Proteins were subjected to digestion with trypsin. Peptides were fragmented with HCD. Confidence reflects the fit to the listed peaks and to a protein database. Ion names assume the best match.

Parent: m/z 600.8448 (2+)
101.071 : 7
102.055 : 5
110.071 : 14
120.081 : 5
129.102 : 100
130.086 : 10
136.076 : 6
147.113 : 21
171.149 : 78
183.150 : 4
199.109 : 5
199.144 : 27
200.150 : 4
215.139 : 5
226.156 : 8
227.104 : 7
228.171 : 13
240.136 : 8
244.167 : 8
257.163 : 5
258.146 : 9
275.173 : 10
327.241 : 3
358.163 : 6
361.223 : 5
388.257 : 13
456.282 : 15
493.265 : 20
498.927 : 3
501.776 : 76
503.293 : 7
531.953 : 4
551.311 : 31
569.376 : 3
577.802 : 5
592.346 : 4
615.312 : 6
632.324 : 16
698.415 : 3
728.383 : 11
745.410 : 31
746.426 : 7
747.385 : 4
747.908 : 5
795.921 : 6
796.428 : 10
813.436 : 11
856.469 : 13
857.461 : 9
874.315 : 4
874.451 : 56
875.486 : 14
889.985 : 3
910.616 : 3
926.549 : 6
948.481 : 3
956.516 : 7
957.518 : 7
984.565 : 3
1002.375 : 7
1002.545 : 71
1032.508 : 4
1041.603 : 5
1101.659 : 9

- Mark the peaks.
  101.07 (imm. Q), 102.06 (imm. E), 129.10 (y1-H2O), 130.09 (y1-NH3), 147.11 (y1), 171.15 (a2), 199.14 (b2), 228.17 (int VK), 257.16 (y2-H2O), 258.15 (y2-NH3), 275.17 (y2), 327.24 (b3), 358.16 (int LED), 388.26 (y3), 456.28 (b4), 493.27 (y8-NH3(2+)), 501.78 (y8(2+)), 551.31 (y9(2+)), 632.32 (y5), 698.42 (b6), 728.38 (y6-NH3), 745.41 (y6), 813.44 (b7), 874.45 (y7), 1002.55 (y8)

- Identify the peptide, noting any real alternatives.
  VVKELEDLQK
ID confidence: 99%
Runners-up: none